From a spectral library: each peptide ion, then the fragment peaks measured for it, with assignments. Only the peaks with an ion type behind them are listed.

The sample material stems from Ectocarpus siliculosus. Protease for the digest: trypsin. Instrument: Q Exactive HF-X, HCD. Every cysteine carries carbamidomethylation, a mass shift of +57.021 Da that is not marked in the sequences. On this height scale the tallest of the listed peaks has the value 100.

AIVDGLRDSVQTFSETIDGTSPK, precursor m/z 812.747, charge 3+
185.128; 64.2 "b(2)"
187.144; 10.1 "internal-TI-CO"
215.139; 13.6 "internal-TI"
244.165; 35.6 "y(2)"
284.197; 10.3 "b(3)"
331.198; 24.7 "y(3)"
489.267; 52.5 "y(5)"
604.293; 41.5 "y(6)"
619.331; 18.5 "b(12)-H2O++"
628.339; 18.4 "b(12)++"
717.378; 34.3 "y(7)"
818.425; 51.9 "y(8)"
927.491; 19.4 "b(9)"
947.467; 38.5 "y(9)"
998.566; 13.2 "a(10)"
1016.487; 14.9 "y(10)-H2O"
1019.503; 16.7 "y(19)++"
1026.557; 59.1 "b(10)"
1034.499; 100.0 "y(10)"
1068.008; 10.7 "y(20)-H2O++"
1077.019; 21.4 "y(20)++"
1117.556; 14.9 "y(21)-H2O++"
1126.564; 40.7 "y(21)++"
1154.616; 34.8 "b(11)"
1181.568; 34.5 "y(11)"
1237.659; 17.3 "b(12)-H2O"
1255.663; 19.0 "b(12)"
1282.619; 28.3 "y(12)"
1402.730; 9.4 "b(13)"
Match confidence: 99%